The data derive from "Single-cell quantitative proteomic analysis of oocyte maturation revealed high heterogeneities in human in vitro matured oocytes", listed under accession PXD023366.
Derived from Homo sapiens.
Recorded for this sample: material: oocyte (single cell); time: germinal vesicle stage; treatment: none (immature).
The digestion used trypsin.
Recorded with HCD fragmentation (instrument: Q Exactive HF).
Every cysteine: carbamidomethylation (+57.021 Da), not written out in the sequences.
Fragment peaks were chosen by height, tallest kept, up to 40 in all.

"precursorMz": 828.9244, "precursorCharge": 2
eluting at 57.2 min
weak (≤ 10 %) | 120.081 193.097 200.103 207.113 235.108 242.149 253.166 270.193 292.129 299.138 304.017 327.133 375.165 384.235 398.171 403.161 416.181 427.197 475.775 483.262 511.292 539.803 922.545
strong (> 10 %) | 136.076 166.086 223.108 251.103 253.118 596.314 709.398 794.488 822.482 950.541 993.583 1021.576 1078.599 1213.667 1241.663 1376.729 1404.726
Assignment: LRNPDLIQAGYYSF (99%)
Calculated mass: 1655.8308 Da; Precursor mass error: +2.1 ppm; Protein match: NACHT, LRR and PYD domains-containing protein 2 (NLRP2, Q9NX02); Taxon: Homo sapiens; Termini: one end was not made by the enzyme; Order not shown by the fragments: L1-R2, P4-D5
Interpreted peaks: 120.081 -> immonium F; 136.076 -> immonium Y; 166.086 -> y1; 200.103 -> int. QA; 223.108 -> int. YS-CO; 235.108 -> y2-H2O; 242.149 -> int. IQ; 251.103 -> int. YS; 253.118 -> y2; 253.166 -> b2-NH3; 270.193 -> b2; 292.129 -> int. AGY; 299.138 -> int. YY-CO; 327.133 -> int. YY; 384.235 -> b3; 398.171 -> y3-H2O; 416.181 -> y3; 475.775 -> b8 2+; 511.292 -> b9 2+; 539.803 -> b10 2+; 596.314 -> b5; 709.398 -> b6; 794.488 -> a7; 822.482 -> b7; 922.545 -> a8; 950.541 -> b8; 993.583 -> a9; 1021.576 -> b9; 1078.599 -> b10; 1213.667 -> a11; 1241.663 -> b11; 1376.729 -> a12; 1404.726 -> b12